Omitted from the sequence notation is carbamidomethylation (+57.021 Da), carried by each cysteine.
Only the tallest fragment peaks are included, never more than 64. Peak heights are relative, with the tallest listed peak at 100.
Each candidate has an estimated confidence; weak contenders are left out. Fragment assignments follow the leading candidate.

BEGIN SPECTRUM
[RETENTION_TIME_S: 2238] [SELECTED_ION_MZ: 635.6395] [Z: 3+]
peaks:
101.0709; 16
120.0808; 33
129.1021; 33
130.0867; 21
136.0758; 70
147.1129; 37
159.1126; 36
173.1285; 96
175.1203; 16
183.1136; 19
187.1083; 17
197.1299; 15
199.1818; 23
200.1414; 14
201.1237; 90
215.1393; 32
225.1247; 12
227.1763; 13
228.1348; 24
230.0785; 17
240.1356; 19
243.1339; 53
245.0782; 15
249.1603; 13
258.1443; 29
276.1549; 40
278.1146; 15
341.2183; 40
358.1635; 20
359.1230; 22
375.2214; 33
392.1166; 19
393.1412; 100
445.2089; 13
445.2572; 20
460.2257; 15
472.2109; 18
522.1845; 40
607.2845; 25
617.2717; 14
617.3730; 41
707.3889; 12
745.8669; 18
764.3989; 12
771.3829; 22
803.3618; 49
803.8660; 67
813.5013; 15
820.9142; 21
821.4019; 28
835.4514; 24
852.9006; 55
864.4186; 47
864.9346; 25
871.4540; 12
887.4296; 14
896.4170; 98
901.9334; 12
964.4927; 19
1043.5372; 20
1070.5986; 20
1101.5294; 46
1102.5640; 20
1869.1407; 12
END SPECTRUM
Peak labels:
- y1 +K, 147.1129
- y2 +E, 276.1549
- y3 +V, 375.2214
- y6 +QNF, 764.3989
- y9 +HEA, 1101.5294
- y13(2+), 803.3618
- y14(2+) +V, 852.9006
- y15(2+) +S, 896.4170
- b2 +LS, 201.1237
- y1-18, 129.1021
- y1-17, 130.0867
- y2-18, 258.1443
- y15-64(2+), 864.4186
- b2-18, 183.1136
- a2, 173.1285
- immonium Q, 101.0709
- immonium F, 120.0808
- y13(2+) iso1, 803.8660
Best match: LSVDEM[+15.9949]IHEAQNFVEK 99%
Mods: oxidation on M6
Chemical formula: C82H129N21O29S
Mass error: -1.0 ppm
Intensity explained: 43%
Backbone bonds with an ion: 8 of 15
Organism: Homo sapiens
Precursor neutral mass: 1903.897 Da
Order not shown by the fragments: D4-I7, H8-A10, Q11-F13

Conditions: The analysed material came from Homo sapiens. The proteins underwent trypsin digestion. Ion dissociation was performed by HCD.